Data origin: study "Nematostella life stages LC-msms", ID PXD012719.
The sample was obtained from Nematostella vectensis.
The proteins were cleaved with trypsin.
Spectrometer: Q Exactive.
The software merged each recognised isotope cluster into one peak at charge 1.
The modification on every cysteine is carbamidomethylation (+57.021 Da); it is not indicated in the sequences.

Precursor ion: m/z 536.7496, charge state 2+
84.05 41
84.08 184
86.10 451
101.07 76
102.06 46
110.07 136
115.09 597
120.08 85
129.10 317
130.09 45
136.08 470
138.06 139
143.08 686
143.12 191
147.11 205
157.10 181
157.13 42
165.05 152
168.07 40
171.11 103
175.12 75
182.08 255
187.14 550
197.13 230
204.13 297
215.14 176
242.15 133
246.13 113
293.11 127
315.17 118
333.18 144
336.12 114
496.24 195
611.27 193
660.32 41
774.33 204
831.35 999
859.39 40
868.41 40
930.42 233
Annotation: 84.05 (E-18 immonium) | 84.08 (K-17 immonium) | 102.06 (E immonium) | 115.09 (a2) | 129.10 (y1-18) | 130.09 (y1-17) | 136.08 (Y immonium) | 143.08 (b2) | 143.12 (internal AV-28) | 147.11 (y1) | 157.10 (internal VG) | 171.11 (internal AV) | 204.13 (y2) | 242.15 (b3) | 293.11 (internal YE) | 315.17 (y3-18) | 333.18 (y3) | 336.12 (internal GYD) | 496.24 (y4) | 611.27 (y5) | 774.33 (y6) | 831.35 (y7) | 930.42 (y8)
Peptide: AAVGYDYEGK
Chance of being right: 0.99
Alternative assignments: nothing close
Modified residues: none
Calculated monoisotopic mass: 1071.4873 Da
Precursor mass error: -2.5 ppm
Intensity explained: 69%
Protein's organism: Nematostella vectensis
Measured neutral mass: 1071.485 Da